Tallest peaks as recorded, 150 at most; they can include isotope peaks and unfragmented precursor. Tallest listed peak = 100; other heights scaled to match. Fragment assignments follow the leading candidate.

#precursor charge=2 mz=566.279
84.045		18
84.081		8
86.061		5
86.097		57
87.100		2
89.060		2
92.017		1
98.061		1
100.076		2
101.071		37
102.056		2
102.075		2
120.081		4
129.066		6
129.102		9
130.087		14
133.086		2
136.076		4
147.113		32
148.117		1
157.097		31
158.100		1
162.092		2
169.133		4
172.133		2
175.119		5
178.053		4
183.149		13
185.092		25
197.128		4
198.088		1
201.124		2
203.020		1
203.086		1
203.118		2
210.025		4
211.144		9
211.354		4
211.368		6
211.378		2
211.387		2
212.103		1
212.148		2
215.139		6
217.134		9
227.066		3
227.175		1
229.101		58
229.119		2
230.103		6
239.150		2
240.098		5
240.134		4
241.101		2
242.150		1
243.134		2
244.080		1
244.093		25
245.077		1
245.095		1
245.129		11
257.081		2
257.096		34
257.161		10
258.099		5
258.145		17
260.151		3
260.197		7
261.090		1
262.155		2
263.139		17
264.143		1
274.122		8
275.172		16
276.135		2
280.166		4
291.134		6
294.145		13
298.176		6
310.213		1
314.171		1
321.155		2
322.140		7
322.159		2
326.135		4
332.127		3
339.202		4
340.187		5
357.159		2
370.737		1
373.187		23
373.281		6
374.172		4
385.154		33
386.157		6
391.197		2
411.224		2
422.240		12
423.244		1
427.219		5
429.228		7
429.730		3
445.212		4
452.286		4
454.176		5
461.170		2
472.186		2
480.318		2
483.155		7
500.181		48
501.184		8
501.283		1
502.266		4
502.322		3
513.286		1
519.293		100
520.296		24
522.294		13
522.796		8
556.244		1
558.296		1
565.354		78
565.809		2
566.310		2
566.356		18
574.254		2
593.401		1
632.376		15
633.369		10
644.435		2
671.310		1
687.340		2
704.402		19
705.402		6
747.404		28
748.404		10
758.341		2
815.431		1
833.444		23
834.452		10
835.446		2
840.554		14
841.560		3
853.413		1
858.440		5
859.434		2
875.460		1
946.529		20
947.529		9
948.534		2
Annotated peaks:
147.113	y1
275.172	y2
422.240	y3
519.293	y4
260.151	y4++
632.376	y5
747.404	y6
875.460	y7
257.096	b2
385.154	b3
500.181	b4
129.102	y1-H2O
130.087	y1-NH3
257.161	y2-H2O
258.145	y2-NH3
501.283	y4-H2O
502.266	y4-NH3
858.440	y7-NH3
429.228	y7-H2O++
483.155	b4-NH3
229.101	a2
357.159	a3
472.186	a4
183.149	int LP-CO
201.124	int DL-CO
211.144	int LP
217.134	int PF-CO
229.119	int DL
242.150	int LQ
244.093	int QD
245.129	int PF
276.135	int FQ
373.187	int PFQ
84.045	immonium Q-NH3
84.081	immonium K-NH3
86.097	immonium L/I
101.071	immonium Q
120.081	immonium F
87.100	immonium L/I M+1
102.075	immonium Q M+1
148.117	y1 M+1
230.103	a2 M+1
245.095	int QD M+1
258.099	b2 M+1
386.157	b3 M+1
423.244	y3 M+1
429.730	y7-H2O++ M+1
501.184	b4 M+1
520.296	y4 M+1
748.404	y6 M+1
Top candidate: C[+39.9949]LQDLPFQK, probability 75%; another sequence or form, probability 25%

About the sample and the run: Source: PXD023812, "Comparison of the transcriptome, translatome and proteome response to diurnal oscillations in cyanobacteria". The sample was sourced from Synechocystis sp. PCC 6803 substr. GT-I. Sample details: strain: PCC 6803 substrain GT-I; material: cells; medium: BG-11; setting: turbidostat photobioreactor, artificial day-night light regime, 7% CO2. Proteins were digested with trypsin. The measurements used Q Exactive HF as the mass spectrometer and HCD for fragmentation.